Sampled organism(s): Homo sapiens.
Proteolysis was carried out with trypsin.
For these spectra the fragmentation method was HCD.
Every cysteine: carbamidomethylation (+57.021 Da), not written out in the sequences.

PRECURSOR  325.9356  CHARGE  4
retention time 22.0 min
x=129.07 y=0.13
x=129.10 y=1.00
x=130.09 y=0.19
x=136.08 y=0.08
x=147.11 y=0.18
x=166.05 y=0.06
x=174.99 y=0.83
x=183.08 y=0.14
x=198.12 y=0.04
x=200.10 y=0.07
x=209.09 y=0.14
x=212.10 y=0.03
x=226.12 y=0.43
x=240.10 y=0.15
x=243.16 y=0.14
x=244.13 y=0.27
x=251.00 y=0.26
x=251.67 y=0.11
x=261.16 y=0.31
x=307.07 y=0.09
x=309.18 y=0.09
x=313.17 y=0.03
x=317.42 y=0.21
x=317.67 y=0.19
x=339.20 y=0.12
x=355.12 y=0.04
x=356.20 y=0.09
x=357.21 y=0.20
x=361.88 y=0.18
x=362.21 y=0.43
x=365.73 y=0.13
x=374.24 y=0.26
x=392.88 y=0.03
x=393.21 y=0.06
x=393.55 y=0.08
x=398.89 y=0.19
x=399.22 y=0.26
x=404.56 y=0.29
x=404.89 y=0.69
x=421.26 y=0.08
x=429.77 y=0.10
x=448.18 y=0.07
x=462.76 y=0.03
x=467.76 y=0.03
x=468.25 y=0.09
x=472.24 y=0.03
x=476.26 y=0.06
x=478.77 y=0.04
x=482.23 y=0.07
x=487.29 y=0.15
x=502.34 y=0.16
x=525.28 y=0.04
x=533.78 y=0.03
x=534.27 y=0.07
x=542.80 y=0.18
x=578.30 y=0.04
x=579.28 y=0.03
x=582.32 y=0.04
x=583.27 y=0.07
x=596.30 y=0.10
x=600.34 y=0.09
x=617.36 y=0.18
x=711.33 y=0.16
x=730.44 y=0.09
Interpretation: AQQDKLDKINK, probability 99%
Modified residues: none
Formula: C55H97N17O19
Theoretical neutral mass: 1299.7147 Da
Error: -1.1 ppm
Intensity explained: 41%
Protein: Structural maintenance of chromosomes protein 4 (SMC4, Q9NTJ3)
Protein's organism: Homo sapiens
Measured neutral mass: 1299.713 Da
Peaks accounted for:
  129.10 y_1-H2O
  261.16 y_2
  244.13 y_2-NH3
  374.24 y_3
  357.21 y_3-NH3
  130.09 y_1-NH3
  617.36 y_5
  147.11 y_1
  542.80 y_9-NH3(2+)
  502.34 y_4
  487.29 y_8(2+)
  183.08 b_2-NH3
  243.16 y_4-NH3(2+)
  365.73 y_6(2+)
  251.67 y_4(2+)
  429.77 y_7(2+)
  730.44 y_6
  309.18 y_5(2+)
  600.34 y_5-NH3
  421.26 y_7-NH3(2+)
  200.10 b_2
  478.77 y_8-NH3(2+)
  472.24 DKLD internal